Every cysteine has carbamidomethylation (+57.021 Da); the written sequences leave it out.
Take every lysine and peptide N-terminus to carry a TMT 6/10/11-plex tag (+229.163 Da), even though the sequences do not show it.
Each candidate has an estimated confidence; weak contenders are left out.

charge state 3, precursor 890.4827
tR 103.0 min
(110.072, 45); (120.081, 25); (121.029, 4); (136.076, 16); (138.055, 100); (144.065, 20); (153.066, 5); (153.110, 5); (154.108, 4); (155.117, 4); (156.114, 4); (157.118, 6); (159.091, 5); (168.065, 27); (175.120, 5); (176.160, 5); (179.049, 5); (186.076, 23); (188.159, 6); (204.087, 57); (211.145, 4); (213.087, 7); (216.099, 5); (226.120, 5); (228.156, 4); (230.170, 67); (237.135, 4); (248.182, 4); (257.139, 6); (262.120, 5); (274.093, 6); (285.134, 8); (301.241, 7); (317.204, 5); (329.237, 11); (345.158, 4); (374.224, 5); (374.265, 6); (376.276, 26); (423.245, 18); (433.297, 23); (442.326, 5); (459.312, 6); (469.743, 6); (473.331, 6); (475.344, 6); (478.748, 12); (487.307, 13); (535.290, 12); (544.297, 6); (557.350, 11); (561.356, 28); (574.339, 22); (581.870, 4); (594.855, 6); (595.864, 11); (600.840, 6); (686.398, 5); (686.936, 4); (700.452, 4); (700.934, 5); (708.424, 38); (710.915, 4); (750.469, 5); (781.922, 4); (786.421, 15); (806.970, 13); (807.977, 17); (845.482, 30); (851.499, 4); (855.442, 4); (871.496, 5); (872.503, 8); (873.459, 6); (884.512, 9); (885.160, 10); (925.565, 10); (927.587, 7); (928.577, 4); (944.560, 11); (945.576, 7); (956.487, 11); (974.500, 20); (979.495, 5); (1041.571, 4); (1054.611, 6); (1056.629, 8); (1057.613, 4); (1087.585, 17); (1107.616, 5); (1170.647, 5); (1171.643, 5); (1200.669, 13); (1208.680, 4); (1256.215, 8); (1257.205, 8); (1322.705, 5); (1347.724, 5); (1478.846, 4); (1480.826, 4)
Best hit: SGISPDSTLLFNTYVHFQGK [almost certain]
Chemical formula: C117[13C]8H191N27[15N]2O35; Monoisotopic mass: 2668.4266 Da; Precursor mass error: -0.1 ppm; Share of listed intensity explained: 42%; Specificity: one end was not made by the enzyme; Order taken from the database: P5-D6, N12-T13
Fragment assignments:
m/z 110.072: imm(H)
m/z 120.081: imm(F)
m/z 136.076: imm(Y)
m/z 230.170: cleaved tag
m/z 317.204: b(1)
m/z 374.224: b(2)
m/z 376.276: y(1)
m/z 423.245: y(5)++
m/z 433.297: y(2)
m/z 459.312: a(3)
m/z 487.307: b(3)
m/z 561.356: y(3)
m/z 574.339: b(4)
m/z 708.424: y(4)
m/z 786.421: b(6)
m/z 845.482: y(5)
m/z 855.442: b(7)-H2O
m/z 873.459: b(7)
m/z 944.560: y(6)
m/z 956.487: b(8)-H2O
m/z 974.500: b(8)
m/z 1087.585: b(9)
m/z 1107.616: y(7)
m/z 1200.669: b(10)
m/z 1322.705: y(9)

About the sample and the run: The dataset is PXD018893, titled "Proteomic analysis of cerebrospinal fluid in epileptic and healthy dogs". Sample source (organism): Canis lupus familiaris. Digestion enzyme: trypsin. What were the spectra measured on? Q Exactive Plus.